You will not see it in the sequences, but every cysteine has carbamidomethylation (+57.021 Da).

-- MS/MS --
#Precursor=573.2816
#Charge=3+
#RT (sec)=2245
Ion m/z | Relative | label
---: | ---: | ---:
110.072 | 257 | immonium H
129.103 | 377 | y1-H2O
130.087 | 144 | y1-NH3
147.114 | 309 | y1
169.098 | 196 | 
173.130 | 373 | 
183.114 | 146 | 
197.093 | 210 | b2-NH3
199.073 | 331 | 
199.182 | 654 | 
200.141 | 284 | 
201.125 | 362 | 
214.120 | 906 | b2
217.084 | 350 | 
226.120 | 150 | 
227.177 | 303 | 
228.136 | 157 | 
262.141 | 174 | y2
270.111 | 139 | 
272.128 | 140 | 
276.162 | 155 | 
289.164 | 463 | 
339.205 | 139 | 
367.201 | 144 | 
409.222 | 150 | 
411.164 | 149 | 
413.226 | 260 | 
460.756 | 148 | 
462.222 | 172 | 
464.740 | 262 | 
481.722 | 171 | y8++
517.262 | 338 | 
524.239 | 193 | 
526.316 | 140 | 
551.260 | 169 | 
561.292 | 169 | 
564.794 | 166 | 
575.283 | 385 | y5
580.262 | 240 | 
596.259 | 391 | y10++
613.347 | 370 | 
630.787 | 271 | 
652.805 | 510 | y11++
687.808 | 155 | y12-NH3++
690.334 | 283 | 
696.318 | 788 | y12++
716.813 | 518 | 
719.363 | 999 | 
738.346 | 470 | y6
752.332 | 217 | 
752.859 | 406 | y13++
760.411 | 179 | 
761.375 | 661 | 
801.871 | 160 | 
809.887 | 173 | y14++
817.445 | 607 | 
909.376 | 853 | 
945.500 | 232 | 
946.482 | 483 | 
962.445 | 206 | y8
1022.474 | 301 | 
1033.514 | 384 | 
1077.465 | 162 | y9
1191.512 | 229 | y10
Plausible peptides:
#1 VNLSLNDSHYGQQDK - 99%
Formula: C72H112N22O27; Calculated mass: 1716.8067 Da; Precursor error: +9.4 ppm; Cleavages seen: 11 of 14; Neutral mass: 1716.823 Da; Residues the ladder does not order: S8-H9, G11-Q13

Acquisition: Organism: Homo sapiens. The protease used was trypsin. Fragmentation was carried out by HCD.